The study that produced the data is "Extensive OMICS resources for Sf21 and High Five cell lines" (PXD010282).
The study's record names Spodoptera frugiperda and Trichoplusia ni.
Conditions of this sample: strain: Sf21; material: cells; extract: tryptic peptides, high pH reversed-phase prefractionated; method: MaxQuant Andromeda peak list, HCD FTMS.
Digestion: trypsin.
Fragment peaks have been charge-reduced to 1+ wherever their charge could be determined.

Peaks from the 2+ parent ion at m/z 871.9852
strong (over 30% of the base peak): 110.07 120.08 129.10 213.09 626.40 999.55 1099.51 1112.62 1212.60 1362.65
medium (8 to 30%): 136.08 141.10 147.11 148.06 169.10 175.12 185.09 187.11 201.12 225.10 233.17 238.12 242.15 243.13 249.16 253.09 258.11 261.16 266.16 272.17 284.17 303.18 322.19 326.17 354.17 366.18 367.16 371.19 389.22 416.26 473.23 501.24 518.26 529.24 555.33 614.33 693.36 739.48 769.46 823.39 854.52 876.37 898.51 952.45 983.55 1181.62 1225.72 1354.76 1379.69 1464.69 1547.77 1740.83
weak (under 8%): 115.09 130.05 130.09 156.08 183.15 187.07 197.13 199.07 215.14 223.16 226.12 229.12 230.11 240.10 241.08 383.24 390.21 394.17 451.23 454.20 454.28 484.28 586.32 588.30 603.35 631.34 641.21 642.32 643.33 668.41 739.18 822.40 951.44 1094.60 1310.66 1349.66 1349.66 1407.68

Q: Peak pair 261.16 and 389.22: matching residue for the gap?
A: Here the gap is 128.06, a match for glutamine (Q) with its residue mass of 128.06.

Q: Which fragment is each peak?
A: 147.11 [y1 +K] | 284.17 [y2 +H] | 383.24 [y3 +V] | 454.28 [y4 +A] | 555.33 [y5 +T] | 668.41 [y6 +I] | 769.46 [y7 +T] | 898.51 [y8 +E] | 999.55 [y9 +T] | 1112.62 [y10 +L] | 1225.72 [y11 +L] | 1354.76 [y12 +E] | 261.16 [b2 +FL] | 389.22 [b3 +Q] | 518.26 [b4 +E] | 631.34 [b5 +L] | 129.10 [y1-H2O] | 130.09 [y1-NH3] | 266.16 [y2-H2O] | 233.17 [a2] | 603.35 [a5] | 371.19 [LQE internal] | 484.28 [LQEL internal] | 110.07 [Imm-H] | 120.08 [Imm-F]

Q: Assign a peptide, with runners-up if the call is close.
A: FLQELLTETITAVHK [0.99]

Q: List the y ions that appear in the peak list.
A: y1, y2, y3, y4, y5, y6, y7, y8, y9, y10, y11 and y12.

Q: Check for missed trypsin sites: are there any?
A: Missed sites: 0.

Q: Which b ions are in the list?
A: b2, b3, b4 and b5.